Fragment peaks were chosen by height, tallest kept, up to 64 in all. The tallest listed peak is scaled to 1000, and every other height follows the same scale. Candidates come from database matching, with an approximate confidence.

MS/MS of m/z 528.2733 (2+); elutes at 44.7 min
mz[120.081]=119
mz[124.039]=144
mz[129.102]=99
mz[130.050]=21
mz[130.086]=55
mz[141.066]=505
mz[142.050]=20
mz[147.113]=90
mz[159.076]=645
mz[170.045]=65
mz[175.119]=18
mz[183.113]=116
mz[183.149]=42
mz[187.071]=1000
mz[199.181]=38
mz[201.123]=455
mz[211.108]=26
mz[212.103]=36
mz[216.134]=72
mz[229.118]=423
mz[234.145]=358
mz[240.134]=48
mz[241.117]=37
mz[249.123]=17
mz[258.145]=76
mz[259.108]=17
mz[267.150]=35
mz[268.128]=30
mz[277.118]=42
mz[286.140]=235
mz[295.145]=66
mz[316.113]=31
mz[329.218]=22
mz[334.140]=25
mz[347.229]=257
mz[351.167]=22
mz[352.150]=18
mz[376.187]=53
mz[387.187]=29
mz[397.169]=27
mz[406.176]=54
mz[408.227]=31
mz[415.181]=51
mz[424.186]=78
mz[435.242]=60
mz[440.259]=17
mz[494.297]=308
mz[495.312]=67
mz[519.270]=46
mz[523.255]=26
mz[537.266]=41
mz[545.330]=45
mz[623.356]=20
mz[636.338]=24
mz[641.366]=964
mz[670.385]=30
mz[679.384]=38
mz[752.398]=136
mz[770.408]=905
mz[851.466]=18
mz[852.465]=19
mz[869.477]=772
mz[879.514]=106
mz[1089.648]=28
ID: GEVEFFLSK
Est. probability: 99%
Also possible: none close
Modified residues: none
Precursor error: -1.4 ppm
Share of listed intensity explained: 85%
Protein match: Protocadherin-12 (PCDH12, Q9NPG4)
Location: 277-285
Protein's organism: Homo sapiens
Peak labels:
187.071,b2
641.366,y5
770.408,y6
869.477,y7
159.076,a2
201.123,internal-LS
229.118,internal-EV
234.145,y2
494.297,y4
347.229,y3
286.140,b3
752.398,y6-H2O
120.081,F immonium
183.113,internal-LS-H2O
129.102,y1-H2O
147.113,y1
424.186,internal-EFF
258.145,a3
216.134,y2-H2O
295.145,internal-FF
435.242,y7 2+
130.086,y1-NH3
406.176,internal-EFF-H2O
376.187,internal-VEF
415.181,b4
519.270,prec-H2O 2+
277.118,internal-EF
537.266,internal-EFFL
267.150,internal-FF-CO
408.227,internal-FFL
268.128,b3-H2O
387.187,a4
397.169,b4-H2O
523.255,internal-VEFF
211.108,internal-EV-H2O
329.218,y3-H2O
623.356,y5-H2O
852.465,y7-H2O iso1
851.466,y7-H2O
249.123,internal-EF-CO
259.108,internal-EF-H2O

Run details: The sample comes from Homo sapiens. Ion dissociation was performed by HCD.